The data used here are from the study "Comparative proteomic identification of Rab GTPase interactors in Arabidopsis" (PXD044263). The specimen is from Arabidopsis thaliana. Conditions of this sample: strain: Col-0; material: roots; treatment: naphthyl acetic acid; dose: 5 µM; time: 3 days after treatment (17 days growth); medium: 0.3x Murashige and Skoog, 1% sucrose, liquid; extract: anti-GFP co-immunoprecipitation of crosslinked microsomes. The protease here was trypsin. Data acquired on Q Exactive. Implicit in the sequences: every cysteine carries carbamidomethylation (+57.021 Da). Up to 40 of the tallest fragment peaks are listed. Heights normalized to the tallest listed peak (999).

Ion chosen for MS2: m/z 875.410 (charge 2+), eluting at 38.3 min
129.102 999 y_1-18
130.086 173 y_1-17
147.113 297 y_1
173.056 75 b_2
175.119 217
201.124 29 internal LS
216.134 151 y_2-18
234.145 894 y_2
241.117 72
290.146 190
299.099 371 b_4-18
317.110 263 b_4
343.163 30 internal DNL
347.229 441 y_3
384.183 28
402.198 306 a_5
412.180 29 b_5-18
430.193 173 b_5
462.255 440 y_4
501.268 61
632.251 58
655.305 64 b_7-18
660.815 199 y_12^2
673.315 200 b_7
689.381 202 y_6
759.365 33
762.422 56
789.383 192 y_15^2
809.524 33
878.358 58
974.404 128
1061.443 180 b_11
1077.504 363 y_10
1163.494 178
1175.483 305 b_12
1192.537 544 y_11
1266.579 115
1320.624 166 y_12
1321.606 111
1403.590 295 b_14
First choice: GDSGLKDGSEDNLDLSK
Probability: 0.99
PTMs: none | Elemental formula: C70H116N20O32 | Calculated mass: 1748.8065 Da | Explained intensity: 85% | Backbone bonds with an ion: 11 of 16 | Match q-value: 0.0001